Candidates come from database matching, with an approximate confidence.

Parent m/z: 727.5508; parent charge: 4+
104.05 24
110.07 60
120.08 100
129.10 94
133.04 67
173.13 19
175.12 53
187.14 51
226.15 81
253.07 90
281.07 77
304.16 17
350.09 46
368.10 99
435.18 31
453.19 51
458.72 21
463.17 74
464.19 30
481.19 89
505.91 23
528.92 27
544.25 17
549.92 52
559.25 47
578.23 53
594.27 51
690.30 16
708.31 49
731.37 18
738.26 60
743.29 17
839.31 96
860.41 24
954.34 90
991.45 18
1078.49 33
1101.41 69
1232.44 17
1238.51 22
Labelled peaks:
175.12  y_1
304.16  y_2
464.19  y_3
578.23  y_4
738.26  y_5
839.31  y_6
954.34  y_7
1101.41  y_8
1232.44  y_9
281.07  b_2
368.10  b_3
481.19  b_4
594.27  b_5
708.31  b_6
505.91  b_13³⁺
559.25  b_14³⁺
690.30  b_17³⁺
350.09  b_3-H2O
463.17  b_4-H2O
458.72  b_8-NH3²⁺
253.07  a_2
453.19  a_4
226.15  internal PK
743.29  internal PFHSNC[+57.0215]
104.05  imm M
110.07  imm H
120.08  imm F
133.04  imm C(cam)
Proposed peptides:
- C[+39.9949]HSIINPKPFHSNC[+57.0215]MFDTC[+57.0215]NC[+57.0215]ER, probability 0.75

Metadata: The study covers Mycobacterium tuberculosis and Homo sapiens. Proteins digested by filter-aided sample preparation (FASP) with trypsin; shotgun LC-MS/MS on an Ultimate 3000 nano-LC coupled to a Q Exactive mass spectrometer, data-dependent acquisition. The peptides result from digestion with trypsin. Spectra from Q Exactive, fragmentation method HCD.